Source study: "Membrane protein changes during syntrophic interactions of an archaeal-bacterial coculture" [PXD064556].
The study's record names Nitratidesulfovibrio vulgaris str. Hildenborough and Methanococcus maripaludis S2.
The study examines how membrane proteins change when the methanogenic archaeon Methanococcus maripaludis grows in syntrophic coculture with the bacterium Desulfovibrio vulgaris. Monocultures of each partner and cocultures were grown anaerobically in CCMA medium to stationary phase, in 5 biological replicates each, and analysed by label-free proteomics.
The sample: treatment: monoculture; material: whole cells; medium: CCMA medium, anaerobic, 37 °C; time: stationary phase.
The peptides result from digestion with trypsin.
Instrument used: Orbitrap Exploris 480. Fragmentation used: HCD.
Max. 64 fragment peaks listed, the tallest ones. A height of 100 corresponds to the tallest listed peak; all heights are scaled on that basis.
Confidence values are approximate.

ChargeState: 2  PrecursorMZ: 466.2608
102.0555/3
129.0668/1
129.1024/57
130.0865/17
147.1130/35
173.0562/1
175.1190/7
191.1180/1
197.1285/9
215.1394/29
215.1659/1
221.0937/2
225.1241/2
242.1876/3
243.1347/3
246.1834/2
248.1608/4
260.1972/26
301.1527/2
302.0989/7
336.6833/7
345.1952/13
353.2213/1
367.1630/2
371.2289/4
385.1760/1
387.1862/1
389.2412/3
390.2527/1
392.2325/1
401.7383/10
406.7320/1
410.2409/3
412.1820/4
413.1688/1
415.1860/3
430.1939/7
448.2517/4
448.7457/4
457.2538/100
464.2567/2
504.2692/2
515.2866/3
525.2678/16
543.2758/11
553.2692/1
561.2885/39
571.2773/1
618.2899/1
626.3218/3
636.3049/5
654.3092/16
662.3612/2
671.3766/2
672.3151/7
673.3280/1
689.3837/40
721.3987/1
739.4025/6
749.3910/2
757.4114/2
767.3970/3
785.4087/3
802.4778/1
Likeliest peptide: EIKGDEIK
Est. probability: 99%
Other candidates: none close
Modifications: none; Monoisotopic mass: 930.5022 Da; Error: +5.2 ppm; Bonds covered: 7 of 7; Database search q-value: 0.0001; Protein: Phenylalanine--tRNA ligase beta subunit (pheT, Q6LXU2); Protein's organism: Methanococcus maripaludis; Measured neutral mass: 930.507 Da
Ions assigned:
102.0555/3 = a1+
129.0668/1 = ?
129.1024/57 = y1-H2O+
130.0865/17 = y1-NH3+
147.1130/35 = y1+
173.0562/1 = int GD
175.1190/7 = ?
191.1180/1 = ?
197.1285/9 = ?
215.1394/29 = a2+
215.1659/1 = ?
221.0937/2 = ?
225.1241/2 = b2-H2O+
242.1876/3 = y2-H2O+
243.1347/3 = b2+
246.1834/2 = ?
248.1608/4 = ?
260.1972/26 = y2+
301.1527/2 = int KGD
302.0989/7 = int GDE
336.6833/7 = y6-NH3++
345.1952/13 = y6++
353.2213/1 = b3-H2O+
367.1630/2 = ?
371.2289/4 = b3+
385.1760/1 = ?
387.1862/1 = ?
389.2412/3 = y3+
390.2527/1 = ?
392.2325/1 = ?
401.7383/10 = y7++
406.7320/1 = ?
410.2409/3 = b4-H2O+
412.1820/4 = ?
413.1688/1 = ?
415.1860/3 = int GDEI
430.1939/7 = int KGDE
448.2517/4 = ?
448.7457/4 = ?
457.2538/100 = parent-H2O++
464.2567/2 = ?
504.2692/2 = y4+
515.2866/3 = a5+
525.2678/16 = b5-H2O+
543.2758/11 = b5+
553.2692/1 = ?
561.2885/39 = y5+
571.2773/1 = ?
618.2899/1 = ?
626.3218/3 = ?
636.3049/5 = ?
654.3092/16 = b6-H2O+
662.3612/2 = ?
671.3766/2 = y6-H2O+
672.3151/7 = b6+
673.3280/1 = ?
689.3837/40 = y6+
721.3987/1 = ?
739.4025/6 = ?
749.3910/2 = ?
757.4114/2 = a7+
767.3970/3 = b7-H2O+
785.4087/3 = b7+
802.4778/1 = y7+